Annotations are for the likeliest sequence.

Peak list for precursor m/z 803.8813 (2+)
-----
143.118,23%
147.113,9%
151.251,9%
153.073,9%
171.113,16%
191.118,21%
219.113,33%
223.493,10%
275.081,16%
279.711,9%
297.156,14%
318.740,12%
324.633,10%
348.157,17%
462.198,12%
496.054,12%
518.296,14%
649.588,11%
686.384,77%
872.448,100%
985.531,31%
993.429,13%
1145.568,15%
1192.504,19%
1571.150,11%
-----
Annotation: 147.11 y1 +K; 518.30 y5; 686.38 y7 +PA; 872.45 y9 +GE; 985.53 y10 +I; 1145.57 y11 +C[Carbamidomethyl]; 219.11 b2 +FA; 348.16 b3 +E; 462.20 b4 +N; 191.12 a2; 143.12 internal IG-CO; 171.11 internal IG; 275.08 internal NC[Carbamidomethyl]; 297.16 internal PAQ
Sequence: FAENC[Carbamidomethyl]IGEPAQTAAK (secure, 99%)
Elemental formula: C68H107N19O24S
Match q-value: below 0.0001
From protein: Phosphoglycerate kinase (pgk, A1E5U7)
Taxon: Flavobacterium johnsoniae
Precursor neutral mass: 1605.748 Da

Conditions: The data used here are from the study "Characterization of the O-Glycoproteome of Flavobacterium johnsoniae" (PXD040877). The origin of the sample is Flavobacterium johnsoniae UW101. Sample details: strain: UW101; extract: SDS-PAGE gel bands, trypsin digest. Enzyme used for proteolysis: trypsin. Spectra were acquired on Orbitrap Fusion Lumos.